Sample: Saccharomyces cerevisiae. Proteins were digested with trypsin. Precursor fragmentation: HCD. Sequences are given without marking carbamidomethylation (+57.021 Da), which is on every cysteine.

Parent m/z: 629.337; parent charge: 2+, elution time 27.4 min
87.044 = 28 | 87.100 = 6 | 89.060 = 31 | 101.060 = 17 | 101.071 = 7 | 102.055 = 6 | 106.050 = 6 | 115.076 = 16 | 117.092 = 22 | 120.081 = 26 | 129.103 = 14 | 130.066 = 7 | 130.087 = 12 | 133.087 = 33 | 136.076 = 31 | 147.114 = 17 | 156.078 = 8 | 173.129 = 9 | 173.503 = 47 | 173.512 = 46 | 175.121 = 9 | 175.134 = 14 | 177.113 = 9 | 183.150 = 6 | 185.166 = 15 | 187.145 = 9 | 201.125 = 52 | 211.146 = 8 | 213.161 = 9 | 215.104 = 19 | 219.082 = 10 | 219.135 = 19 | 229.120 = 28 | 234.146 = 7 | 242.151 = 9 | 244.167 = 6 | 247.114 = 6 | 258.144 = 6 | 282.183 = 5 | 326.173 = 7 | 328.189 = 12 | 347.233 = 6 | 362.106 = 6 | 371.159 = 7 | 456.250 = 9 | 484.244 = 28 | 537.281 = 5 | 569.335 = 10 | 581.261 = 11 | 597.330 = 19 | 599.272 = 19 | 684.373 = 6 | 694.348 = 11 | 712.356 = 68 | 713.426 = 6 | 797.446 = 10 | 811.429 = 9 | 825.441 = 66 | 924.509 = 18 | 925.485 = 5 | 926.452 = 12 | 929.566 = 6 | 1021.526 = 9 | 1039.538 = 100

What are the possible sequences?
LPDSALDLVDIS - 99%

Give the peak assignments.
y1+ (106.050), a2+ (183.150), y2-H2O+ (201.125), b2+ (211.146), y2+ (219.135), b3+ (326.173), internal DLV (328.189), internal PDSA (371.159), a5+ (456.250), b5+ (484.244), a6+ (569.335), b6+ (597.330), internal PDSALD (599.272), b7-H2O+ (694.348), b7+ (712.356), a8+ (797.446), b8+ (825.441), b9+ (924.509), b10-H2O+ (1021.526), b10+ (1039.538)

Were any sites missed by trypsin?
Missed sites: 0.

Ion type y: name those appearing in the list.
y1 and y2.